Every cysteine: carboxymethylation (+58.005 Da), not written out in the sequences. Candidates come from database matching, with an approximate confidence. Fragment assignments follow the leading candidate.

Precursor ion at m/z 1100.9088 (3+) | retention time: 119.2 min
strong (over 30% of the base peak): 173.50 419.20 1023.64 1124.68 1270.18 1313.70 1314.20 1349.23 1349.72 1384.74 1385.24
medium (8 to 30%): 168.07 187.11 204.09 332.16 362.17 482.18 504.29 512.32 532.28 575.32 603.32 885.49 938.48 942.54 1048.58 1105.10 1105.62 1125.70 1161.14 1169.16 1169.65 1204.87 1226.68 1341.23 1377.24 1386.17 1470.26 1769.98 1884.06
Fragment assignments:
  1023.64 y10
  512.32 y10^2
  1124.68 y11
  1769.98 y17
  885.49 y17^2
  1048.58 y20^2
  1169.16 y22^2
  1226.68 y23^2
  1270.18 y24^2
  1313.70 y25^2
  1349.23 y26^2
  1384.74 y27^2
  362.17 b3
  419.20 b4
  532.28 b5
  603.32 b6
  187.11 a2
  504.29 a5
  575.32 a6
  1314.20 y25^2 isotope
  1349.72 y26^2 isotope
  1385.24 y27^2 isotope
Top hit: DVFGLAASSDQLNVISCQGLVTPGRPGISLVK selected as M+1 - 75%; or DVFGLAASSDQLN(+0.98)VISCQGLVTPGRPGISLVK - 10%; or something else - 15%
Measured neutral mass: 3299.705 Da (M+1 peak)

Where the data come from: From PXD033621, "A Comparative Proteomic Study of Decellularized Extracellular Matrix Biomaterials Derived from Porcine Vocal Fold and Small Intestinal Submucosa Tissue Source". Sample species: Sus scrofa. Recorded for this sample: material: vocal fold; treatment: decellularized. Peptides were produced with trypsin as the protease. Instrument: Orbitrap Fusion.